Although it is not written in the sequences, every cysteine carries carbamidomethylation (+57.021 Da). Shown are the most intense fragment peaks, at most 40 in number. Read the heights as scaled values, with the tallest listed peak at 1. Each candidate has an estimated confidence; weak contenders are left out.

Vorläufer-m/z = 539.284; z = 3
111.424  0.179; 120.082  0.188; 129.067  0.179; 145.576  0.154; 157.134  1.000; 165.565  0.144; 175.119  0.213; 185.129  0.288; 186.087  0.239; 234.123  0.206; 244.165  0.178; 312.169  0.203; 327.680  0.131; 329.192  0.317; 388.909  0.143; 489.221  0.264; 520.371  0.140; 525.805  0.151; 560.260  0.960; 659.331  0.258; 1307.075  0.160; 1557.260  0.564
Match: AINFLAAAGQVACPGR (90%)
Elemental formula: C70H114N22O20S | Monoisotopic mass: 1614.8300 Da | Bonds covered: 6 of 15 | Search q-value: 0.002 | Protein: Uncharacterized protein (SMACR_12863, A0A8S8ZQX2) | Location: 104-119 | Neutral mass: 1614.830 Da | Order not shown by the fragments: A1-I2, N3-Q10, P14-G15
Assignments: 175.119: y1, 329.192: y3, 489.221: y4, 560.260: y5, 659.331: y6, 185.129: b2, 312.169: y3-17, 157.134: a2, 129.067: int AG, 186.087: int GQ, 120.082: immonium F

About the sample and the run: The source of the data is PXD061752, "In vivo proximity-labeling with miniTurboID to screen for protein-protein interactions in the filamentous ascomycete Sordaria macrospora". Species sampled: Sordaria macrospora. Proximity labeling (BioID) with a smaller miniTurboID biotin ligase was tested in the filamentous fungus Sordaria macrospora, using the STRIPAK interactor SCI1 as bait. Strains expressing SCI1-TurboID, SCI1-miniTurboID (complementing a sci1 deletion) or free TurboID (control) were grown in three biological replicates, and biotinylated proteins were enriched and identified by label-free LC-MS. Mycelium grown 3 days in BMM, biotin pulse; lysis, Strep-Tactin affinity capture of biotinylated proteins, SDS-PAGE, in-gel trypsin digestion, C18 StageTips; nanoLC C18 on Q Exactive HF, data-dependent top10 HCD; MaxQuant LFQ. Sample conditions: material: mycelium, biotin affinity-enriched proteins; medium: Biomalt maize medium. Proteins were digested with trypsin. Measured on Q Exactive HF. These are deconvoluted peaks, so an ion of higher charge, the precursor included, can appear at its 1+ m/z.